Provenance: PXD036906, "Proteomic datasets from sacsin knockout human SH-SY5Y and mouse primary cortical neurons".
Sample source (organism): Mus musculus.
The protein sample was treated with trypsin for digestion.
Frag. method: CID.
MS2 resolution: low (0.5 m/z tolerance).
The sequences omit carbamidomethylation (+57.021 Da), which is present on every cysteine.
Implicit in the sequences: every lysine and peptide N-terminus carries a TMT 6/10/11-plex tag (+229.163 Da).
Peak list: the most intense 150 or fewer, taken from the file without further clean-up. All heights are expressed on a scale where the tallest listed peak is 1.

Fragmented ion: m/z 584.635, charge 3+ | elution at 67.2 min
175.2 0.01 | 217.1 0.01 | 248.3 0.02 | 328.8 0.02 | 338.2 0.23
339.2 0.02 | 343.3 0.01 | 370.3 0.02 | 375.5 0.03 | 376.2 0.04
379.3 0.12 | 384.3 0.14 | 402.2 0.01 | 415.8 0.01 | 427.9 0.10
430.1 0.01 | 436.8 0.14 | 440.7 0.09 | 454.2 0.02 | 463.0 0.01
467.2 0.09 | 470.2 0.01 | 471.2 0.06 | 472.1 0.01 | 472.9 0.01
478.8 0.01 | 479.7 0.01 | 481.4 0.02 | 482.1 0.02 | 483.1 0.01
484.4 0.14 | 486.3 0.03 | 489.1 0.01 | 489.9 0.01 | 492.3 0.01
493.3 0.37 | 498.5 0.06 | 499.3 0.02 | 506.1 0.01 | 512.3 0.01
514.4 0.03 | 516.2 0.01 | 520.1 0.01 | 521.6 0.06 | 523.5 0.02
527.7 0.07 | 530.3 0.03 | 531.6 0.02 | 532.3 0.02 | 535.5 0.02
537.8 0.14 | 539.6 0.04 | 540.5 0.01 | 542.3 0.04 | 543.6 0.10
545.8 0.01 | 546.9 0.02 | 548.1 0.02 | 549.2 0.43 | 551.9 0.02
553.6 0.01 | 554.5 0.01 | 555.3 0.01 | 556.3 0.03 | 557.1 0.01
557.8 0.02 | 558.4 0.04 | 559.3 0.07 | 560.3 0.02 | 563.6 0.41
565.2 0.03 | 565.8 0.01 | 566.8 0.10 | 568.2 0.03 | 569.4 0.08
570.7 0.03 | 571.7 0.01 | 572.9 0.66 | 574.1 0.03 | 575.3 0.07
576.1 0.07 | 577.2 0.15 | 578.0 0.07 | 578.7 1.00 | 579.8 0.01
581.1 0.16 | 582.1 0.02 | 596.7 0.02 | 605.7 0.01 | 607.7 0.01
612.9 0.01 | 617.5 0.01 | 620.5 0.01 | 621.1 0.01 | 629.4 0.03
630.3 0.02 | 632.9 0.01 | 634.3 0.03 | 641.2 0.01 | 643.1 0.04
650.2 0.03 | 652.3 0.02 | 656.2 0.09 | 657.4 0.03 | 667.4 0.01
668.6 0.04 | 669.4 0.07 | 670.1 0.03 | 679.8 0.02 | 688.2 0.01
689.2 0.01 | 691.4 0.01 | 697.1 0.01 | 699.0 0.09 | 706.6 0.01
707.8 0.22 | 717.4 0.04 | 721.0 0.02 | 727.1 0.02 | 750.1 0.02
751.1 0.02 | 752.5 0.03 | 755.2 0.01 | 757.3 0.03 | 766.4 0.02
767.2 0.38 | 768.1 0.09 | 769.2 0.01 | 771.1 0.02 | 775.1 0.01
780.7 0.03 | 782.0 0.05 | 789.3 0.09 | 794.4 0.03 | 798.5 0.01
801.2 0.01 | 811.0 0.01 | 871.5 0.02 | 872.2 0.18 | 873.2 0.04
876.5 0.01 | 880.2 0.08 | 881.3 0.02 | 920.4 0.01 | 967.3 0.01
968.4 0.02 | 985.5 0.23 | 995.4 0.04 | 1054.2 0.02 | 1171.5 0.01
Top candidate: LQANTDLWNEYR
How sure: very high, 99%
Modified residues: only the fixed ones | Molecular formula: C75[13C]4H119N20[15N]O24 | Calculated mass: 1750.8841 Da | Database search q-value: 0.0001 | Precursor neutral mass: 1750.883 Da
Labelled peaks: 338.2 y2, 467.2 y3, 581.1 y4, 767.2 y5, 384.3 y5++, 880.2 y6, 440.7 y6++, 995.4 y7, 549.2 y8++, 471.2 b2, 542.3 b3, 656.2 b4, 757.3 b5, 379.3 b5++, 872.2 b6, 436.8 b6++, 985.5 b7, 493.3 b7++, 707.8 b10++, 789.3 b11++, 427.9 b6-H2O++, 484.4 b7-H2O++, 577.2 b8-H2O++, 699.0 b10-H2O++, 578.7 precursor-H2O+++, 472.1 b2 iso1, 582.1 y4 iso1, 657.4 b4 iso1, 768.1 y5 iso1, 873.2 b6 iso1, 881.3 y6 iso1